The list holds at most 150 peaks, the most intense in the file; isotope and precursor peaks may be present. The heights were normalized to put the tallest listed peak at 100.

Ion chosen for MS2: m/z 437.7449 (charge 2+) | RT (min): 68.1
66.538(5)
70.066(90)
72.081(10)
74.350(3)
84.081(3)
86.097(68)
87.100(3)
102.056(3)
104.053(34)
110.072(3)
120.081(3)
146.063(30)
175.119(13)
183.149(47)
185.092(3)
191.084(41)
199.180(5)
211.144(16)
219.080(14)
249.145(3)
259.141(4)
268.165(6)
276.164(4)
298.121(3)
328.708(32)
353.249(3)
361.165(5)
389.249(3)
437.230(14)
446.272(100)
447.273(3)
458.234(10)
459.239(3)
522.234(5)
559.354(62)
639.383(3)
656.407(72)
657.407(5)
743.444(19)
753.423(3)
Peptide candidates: {"MSPLLGTR": "95%"}
Modified residues: none
Error: +1.2 ppm
Matched intensity: 84%
Backbone bonds with an ion: 6 of 7
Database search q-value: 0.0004
Neutral mass: 873.475 Da
Order taken from the database: L5-G6
Identified fragments: 70.066: imm(P) | 86.097: imm(L/I) | 87.100: imm(L/I) isotope | 104.053: imm(M) | 175.119: y1 | 183.149: int(PL-CO) | 185.092: int(SP) | 191.084: a2 | 211.144: int(PL) | 219.080: b2 | 259.141: y2-NH3 | 276.164: y2 | 298.121: b3-H2O | 328.708: y6++ | 446.272: y4 | 447.273: y4 isotope | 559.354: y5 | 639.383: y6-NH3 | 656.407: y6 | 657.407: y6 isotope | 743.444: y7

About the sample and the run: Proteolysis was carried out with trypsin. Instrument: Q Exactive Plus.